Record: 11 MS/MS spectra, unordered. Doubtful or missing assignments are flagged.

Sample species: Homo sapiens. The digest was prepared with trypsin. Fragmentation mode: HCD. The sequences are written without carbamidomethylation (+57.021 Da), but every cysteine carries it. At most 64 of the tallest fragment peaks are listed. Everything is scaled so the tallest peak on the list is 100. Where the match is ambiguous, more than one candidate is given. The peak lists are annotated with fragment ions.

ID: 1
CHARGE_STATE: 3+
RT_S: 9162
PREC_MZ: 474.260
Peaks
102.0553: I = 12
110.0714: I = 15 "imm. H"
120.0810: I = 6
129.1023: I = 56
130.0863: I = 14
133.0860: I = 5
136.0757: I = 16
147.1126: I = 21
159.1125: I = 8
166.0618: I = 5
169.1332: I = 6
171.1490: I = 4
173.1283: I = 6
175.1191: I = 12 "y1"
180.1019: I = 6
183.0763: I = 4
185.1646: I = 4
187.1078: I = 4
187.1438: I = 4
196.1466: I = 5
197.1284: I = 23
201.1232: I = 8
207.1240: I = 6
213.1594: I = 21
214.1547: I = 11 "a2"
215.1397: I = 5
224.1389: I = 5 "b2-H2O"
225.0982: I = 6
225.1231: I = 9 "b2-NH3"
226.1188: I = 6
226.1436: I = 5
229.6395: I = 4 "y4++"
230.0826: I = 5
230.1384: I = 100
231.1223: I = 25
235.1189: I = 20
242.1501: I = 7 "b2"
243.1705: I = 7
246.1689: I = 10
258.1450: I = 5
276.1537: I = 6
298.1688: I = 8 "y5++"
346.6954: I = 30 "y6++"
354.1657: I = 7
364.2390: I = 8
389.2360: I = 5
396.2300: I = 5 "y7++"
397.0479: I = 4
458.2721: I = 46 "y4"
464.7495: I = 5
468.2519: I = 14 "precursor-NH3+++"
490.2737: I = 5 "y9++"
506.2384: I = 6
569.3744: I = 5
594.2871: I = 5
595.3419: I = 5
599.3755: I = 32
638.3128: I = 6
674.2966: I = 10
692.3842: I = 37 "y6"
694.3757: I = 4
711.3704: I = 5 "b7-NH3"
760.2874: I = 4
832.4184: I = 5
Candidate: QLQATSVPHPVSR at M+1, probability 70%; else QLQ[Deamidated]ATSVPHPVSR, probability 20%
The 1 Da shift has two readings: isotope or deamidation.

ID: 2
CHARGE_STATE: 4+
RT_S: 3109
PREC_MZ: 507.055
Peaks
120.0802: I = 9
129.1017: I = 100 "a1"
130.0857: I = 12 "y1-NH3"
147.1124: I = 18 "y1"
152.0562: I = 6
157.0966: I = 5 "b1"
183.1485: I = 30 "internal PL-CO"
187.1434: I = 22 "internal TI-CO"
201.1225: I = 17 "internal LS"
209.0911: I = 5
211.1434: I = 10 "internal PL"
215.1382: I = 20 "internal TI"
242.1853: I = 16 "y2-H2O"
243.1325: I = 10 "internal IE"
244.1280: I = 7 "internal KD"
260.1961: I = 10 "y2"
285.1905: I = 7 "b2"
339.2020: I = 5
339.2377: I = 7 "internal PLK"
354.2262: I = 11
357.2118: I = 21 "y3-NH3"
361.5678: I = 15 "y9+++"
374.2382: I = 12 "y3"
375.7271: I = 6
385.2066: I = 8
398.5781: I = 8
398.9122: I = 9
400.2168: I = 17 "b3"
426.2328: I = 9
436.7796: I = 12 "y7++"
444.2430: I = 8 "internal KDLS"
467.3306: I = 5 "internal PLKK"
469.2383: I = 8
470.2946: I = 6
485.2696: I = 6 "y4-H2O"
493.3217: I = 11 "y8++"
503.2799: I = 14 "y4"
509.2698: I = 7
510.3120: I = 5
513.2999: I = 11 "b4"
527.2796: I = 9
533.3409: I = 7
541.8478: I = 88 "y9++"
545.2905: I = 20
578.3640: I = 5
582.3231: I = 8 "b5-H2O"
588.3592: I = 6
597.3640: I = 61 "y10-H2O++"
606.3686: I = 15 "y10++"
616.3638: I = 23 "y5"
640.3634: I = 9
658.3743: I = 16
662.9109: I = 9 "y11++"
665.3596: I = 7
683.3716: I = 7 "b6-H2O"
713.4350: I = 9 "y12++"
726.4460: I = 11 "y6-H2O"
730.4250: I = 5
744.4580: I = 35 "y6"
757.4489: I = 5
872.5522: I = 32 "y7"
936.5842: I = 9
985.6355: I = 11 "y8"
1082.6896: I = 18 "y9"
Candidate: [Carbamyl]-IKDLSTIEPLKKLENLK, probability 99%

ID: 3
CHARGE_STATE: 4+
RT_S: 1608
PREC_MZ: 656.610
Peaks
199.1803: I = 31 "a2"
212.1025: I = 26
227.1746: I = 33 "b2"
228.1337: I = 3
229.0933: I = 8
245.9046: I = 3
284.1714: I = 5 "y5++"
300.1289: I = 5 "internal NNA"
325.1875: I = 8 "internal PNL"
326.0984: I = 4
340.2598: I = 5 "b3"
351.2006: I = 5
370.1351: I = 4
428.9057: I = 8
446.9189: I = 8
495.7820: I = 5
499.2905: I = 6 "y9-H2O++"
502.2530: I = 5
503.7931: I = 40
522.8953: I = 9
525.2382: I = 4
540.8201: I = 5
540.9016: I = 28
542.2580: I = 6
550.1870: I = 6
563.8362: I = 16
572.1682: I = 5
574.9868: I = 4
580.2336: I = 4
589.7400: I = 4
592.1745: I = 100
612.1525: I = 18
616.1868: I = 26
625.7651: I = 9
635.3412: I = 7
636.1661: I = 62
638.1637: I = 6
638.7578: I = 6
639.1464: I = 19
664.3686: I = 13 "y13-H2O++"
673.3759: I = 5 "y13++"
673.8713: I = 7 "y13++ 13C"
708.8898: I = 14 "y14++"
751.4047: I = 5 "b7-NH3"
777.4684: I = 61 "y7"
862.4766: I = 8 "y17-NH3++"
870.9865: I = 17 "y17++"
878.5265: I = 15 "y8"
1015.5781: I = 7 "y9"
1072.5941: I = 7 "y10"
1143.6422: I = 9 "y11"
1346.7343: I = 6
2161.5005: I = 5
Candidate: LLLENNANPNLATTAGHTPLHIAAR at M+1, probability 90%

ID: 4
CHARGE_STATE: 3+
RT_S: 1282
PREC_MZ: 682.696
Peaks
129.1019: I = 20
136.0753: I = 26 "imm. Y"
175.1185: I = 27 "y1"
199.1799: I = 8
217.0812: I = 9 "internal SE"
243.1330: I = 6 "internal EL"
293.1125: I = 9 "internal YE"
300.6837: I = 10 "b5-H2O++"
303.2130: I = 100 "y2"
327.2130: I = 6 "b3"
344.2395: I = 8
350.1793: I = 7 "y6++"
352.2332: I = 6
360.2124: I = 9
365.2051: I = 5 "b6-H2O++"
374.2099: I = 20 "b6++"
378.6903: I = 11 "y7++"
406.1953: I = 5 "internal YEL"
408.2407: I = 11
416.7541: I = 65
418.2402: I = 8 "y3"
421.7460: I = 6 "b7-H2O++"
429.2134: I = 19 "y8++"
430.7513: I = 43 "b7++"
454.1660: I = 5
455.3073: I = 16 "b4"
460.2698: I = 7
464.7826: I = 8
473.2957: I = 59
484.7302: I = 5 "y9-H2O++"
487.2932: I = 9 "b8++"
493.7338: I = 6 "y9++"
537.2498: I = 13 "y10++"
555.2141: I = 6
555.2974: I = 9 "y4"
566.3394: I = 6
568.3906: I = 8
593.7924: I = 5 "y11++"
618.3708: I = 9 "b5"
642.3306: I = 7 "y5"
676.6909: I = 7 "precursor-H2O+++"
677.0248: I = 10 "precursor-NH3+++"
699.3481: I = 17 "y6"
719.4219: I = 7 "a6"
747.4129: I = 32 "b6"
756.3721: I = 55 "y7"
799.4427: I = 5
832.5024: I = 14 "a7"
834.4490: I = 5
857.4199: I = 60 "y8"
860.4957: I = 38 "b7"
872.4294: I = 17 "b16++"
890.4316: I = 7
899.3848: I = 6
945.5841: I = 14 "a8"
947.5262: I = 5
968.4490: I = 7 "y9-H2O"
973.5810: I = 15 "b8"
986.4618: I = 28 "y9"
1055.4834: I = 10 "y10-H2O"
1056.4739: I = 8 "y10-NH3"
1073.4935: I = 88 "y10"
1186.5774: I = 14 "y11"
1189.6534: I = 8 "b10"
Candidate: RGLKYELISETGGSHDKR, probability 99%

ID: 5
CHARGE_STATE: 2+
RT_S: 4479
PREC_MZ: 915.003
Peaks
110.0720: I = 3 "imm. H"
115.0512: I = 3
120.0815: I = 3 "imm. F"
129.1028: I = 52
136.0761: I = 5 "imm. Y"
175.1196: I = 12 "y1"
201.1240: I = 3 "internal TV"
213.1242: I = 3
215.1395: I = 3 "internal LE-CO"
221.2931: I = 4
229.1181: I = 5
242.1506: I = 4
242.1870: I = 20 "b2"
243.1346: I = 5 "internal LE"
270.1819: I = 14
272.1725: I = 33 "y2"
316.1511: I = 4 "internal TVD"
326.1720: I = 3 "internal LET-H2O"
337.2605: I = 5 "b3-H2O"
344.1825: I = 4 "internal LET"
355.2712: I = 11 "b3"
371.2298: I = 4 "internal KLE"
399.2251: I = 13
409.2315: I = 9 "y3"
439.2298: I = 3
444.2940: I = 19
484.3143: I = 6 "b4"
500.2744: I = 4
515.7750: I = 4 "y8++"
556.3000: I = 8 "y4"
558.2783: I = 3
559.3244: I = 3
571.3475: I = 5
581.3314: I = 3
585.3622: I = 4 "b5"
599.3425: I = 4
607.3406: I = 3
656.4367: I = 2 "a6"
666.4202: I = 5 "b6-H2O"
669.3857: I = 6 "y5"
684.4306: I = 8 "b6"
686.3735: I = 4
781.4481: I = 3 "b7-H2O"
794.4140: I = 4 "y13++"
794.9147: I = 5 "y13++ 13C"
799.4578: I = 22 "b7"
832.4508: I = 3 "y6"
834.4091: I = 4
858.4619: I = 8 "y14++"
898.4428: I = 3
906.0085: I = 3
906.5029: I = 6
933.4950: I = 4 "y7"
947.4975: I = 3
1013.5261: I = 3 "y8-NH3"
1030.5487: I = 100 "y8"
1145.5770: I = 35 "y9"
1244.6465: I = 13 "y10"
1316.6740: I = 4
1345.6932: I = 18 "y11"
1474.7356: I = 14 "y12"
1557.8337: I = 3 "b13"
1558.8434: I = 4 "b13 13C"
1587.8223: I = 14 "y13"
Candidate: IKLETVDPTYIFHPR, probability 99%

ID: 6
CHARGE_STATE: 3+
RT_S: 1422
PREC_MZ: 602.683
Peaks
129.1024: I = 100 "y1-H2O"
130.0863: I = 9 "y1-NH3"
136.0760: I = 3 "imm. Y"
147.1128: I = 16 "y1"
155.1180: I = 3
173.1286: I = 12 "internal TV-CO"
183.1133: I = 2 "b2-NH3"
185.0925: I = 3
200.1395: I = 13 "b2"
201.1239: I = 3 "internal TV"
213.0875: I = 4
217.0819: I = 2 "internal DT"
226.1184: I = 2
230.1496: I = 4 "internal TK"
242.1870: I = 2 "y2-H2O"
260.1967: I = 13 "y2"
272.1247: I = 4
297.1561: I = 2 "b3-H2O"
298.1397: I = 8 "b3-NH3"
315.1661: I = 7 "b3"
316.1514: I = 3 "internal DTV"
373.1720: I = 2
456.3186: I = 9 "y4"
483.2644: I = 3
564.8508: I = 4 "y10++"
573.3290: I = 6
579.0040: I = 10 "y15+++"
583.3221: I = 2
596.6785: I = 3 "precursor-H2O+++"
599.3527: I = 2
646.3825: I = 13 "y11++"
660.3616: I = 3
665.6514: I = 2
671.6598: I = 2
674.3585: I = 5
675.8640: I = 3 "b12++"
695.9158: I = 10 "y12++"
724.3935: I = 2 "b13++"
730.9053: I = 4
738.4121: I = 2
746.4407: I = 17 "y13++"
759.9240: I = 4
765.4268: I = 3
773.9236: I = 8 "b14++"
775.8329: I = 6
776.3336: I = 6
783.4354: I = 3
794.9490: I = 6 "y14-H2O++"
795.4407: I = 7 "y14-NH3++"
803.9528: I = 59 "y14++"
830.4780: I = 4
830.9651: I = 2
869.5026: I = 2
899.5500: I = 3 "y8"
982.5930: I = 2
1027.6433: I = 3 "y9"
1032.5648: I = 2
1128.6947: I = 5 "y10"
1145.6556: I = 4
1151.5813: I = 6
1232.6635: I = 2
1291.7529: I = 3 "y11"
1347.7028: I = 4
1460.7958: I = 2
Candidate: AKDTVYTKGRVMPVLK, probability 99%

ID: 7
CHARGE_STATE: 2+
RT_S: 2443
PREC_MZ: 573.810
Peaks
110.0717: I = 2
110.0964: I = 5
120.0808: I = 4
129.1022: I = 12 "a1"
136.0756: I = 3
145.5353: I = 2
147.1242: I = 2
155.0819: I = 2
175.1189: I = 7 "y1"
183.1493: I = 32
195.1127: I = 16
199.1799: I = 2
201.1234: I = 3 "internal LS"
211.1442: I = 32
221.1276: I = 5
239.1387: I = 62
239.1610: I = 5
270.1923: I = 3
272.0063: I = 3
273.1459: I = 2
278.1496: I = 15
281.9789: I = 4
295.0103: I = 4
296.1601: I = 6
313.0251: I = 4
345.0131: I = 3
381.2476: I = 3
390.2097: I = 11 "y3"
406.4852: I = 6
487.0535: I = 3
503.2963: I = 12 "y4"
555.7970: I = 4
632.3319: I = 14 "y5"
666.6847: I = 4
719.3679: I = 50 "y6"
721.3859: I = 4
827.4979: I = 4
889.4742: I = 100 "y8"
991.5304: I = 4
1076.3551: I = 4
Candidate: [Carbamyl]-LTGLSEISQR, probability 99%

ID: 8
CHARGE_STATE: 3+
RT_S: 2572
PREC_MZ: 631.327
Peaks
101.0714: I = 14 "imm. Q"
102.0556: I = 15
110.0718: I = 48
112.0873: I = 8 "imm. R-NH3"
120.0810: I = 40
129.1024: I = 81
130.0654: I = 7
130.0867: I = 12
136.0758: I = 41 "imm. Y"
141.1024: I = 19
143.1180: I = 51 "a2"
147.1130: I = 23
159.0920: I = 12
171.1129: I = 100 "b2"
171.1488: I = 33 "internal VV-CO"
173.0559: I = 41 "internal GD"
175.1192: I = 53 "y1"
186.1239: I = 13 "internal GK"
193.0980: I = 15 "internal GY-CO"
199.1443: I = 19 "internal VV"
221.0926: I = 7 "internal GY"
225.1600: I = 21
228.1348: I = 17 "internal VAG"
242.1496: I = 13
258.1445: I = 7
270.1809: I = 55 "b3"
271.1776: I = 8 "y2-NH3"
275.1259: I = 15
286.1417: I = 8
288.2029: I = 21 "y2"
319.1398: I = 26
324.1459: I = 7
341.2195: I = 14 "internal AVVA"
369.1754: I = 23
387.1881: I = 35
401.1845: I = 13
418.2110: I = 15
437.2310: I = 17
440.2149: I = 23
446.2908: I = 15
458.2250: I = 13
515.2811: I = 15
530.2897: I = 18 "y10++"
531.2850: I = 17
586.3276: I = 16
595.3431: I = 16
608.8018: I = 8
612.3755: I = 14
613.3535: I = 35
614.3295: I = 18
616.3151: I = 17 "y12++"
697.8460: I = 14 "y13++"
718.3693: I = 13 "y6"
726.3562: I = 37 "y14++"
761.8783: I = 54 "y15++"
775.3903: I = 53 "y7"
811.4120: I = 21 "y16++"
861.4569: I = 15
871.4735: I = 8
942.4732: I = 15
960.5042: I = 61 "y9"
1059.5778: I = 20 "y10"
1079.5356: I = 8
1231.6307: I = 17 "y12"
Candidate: VAVVAGYGDVGKGCAQALR at M+1, probability 90%

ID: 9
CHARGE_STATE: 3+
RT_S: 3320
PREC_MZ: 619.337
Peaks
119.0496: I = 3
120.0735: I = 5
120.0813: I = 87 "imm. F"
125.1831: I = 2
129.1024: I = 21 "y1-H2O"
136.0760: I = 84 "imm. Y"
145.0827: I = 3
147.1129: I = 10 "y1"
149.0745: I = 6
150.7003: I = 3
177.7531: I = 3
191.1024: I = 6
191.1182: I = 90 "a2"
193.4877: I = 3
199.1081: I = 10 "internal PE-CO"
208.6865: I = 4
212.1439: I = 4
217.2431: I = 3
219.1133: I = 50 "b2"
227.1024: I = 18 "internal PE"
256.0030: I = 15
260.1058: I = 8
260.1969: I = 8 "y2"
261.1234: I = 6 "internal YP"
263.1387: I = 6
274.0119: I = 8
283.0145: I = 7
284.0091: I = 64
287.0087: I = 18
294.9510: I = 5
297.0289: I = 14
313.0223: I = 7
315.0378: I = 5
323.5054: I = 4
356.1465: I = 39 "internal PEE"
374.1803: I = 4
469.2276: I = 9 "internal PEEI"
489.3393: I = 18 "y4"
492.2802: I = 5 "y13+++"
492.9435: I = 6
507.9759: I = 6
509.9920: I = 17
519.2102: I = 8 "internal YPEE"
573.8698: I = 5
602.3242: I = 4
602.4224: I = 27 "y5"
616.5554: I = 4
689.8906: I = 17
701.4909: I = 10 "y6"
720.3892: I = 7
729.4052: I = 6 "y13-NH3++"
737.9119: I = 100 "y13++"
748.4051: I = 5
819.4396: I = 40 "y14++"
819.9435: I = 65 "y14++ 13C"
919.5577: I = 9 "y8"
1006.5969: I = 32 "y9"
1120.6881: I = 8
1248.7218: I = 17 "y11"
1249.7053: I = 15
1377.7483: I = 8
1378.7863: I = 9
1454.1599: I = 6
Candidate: AFYPEEISSMVLTKLK, probability 99%

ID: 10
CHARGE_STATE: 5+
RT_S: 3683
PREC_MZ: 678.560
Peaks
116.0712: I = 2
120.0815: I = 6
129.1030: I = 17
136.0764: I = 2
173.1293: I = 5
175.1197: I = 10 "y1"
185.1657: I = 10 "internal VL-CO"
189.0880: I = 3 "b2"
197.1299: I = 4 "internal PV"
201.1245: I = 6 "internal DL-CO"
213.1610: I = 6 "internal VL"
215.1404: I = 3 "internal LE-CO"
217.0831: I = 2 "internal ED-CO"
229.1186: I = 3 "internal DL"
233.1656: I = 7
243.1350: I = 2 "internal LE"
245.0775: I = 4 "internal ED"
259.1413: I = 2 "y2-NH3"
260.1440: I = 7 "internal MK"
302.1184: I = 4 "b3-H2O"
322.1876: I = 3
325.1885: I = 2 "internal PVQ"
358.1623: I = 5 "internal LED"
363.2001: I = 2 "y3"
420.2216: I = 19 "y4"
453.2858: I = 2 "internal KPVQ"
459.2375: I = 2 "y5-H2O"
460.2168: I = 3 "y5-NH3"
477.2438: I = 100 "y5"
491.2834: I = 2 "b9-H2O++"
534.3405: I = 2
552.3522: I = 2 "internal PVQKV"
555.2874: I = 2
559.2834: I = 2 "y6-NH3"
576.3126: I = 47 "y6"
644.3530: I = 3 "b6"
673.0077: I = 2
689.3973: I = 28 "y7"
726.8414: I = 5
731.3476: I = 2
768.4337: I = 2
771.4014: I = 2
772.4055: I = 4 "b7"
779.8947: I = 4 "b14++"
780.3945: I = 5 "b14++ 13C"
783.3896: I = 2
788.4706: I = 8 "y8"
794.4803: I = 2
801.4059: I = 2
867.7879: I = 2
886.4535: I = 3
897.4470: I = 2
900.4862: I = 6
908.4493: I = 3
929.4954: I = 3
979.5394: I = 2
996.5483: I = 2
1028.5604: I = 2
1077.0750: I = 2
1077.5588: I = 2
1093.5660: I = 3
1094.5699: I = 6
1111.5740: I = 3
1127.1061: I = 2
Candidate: STMKPVQKVLEDSDLKKSDIDEIVLVGGSTR at M+1, probability 90%

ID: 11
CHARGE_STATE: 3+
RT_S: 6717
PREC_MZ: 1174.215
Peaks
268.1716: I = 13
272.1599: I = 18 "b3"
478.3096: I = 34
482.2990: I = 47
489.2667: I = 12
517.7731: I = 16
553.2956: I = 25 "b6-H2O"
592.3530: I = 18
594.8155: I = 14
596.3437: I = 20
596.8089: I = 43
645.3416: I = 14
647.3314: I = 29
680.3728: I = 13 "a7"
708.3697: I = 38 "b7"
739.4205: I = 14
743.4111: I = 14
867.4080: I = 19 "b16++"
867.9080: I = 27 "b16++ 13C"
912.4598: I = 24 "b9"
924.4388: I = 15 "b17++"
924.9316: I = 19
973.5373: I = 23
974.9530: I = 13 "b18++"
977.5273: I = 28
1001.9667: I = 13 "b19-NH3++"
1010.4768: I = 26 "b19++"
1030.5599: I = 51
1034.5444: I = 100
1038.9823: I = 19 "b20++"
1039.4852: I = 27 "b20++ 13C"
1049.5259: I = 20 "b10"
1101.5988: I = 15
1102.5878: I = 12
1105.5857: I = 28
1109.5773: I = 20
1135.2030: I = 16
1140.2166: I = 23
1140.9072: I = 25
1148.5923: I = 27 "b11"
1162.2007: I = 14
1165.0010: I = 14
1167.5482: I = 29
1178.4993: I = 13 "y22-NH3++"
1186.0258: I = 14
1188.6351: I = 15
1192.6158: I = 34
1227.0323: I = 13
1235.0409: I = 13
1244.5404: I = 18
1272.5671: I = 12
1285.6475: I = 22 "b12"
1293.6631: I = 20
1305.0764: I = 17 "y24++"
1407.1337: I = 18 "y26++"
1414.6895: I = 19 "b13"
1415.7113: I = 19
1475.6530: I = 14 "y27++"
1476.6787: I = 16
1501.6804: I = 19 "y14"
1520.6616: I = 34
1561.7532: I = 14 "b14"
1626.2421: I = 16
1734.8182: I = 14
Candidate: GLTEGLHGFHVHEFGDNTAGCTSAGPHFN[Deamidated]PLSR, probability 90%